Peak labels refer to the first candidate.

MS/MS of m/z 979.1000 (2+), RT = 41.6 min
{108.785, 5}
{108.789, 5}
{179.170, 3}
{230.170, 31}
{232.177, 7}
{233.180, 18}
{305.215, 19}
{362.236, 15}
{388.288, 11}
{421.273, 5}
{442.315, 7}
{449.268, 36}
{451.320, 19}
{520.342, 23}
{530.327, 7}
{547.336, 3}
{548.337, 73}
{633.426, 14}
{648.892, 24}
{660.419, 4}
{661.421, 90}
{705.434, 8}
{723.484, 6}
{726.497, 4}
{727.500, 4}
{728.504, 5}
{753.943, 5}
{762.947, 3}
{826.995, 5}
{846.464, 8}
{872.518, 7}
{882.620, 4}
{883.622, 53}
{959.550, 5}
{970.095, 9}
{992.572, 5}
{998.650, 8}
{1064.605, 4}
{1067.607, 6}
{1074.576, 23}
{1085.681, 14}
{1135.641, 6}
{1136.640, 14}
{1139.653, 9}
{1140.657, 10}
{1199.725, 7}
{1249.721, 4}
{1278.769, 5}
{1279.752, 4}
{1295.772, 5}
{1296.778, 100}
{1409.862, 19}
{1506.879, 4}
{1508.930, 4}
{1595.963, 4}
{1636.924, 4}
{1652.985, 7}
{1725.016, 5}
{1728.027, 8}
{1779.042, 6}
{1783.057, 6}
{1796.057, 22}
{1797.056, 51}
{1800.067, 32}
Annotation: 451.320 is y1, 883.622 is y2, 998.650 is y3, 1085.681 is y4, 1199.725 is y5, 1296.778 is y6, 648.892 is y6 2+, 1409.862 is y7, 705.434 is y7 2+, 1508.930 is y8, 1595.963 is y9, 362.236 is b1, 449.268 is b2, 548.337 is b3, 661.421 is b4, 872.518 is b6, 959.550 is b7, 1074.576 is b8, 1506.879 is b9, 753.943 is b9 2+, 1278.769 is y6-H2O, 1279.752 is y6-NH3, 530.327 is b3-H2O, 421.273 is a2, 520.342 is a3, 633.426 is a4, 970.095 is parent-H2O 2+, 846.464 is internal PNSDK[+304.2071], 305.215 is intact tag
Proposed sequence: [+304.2071]-GSVLPNSDK[+304.2071]K[+304.2071]
Assignment confidence: high, 99%
Modifications: a TMTpro tag on the N-terminus, a TMTpro tag on K9 and a TMTpro tag on K10
Molecular formula: C68[13C]21H152N16[15N]6O25
Precursor mass error: +1.5 ppm
Explained intensity: 65%
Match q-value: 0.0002
Source protein: Sterol carrier protein 2 (SCP2, P22307)
Precursor neutral mass: 1956.185 Da

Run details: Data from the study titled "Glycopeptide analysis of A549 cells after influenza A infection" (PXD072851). Recorded for this sample: organism: Homo sapiens; influenza A virus; strain: A549; material: cells; fraction: F14. The proteins had been digested by trypsin. Ion dissociation was performed by HCD.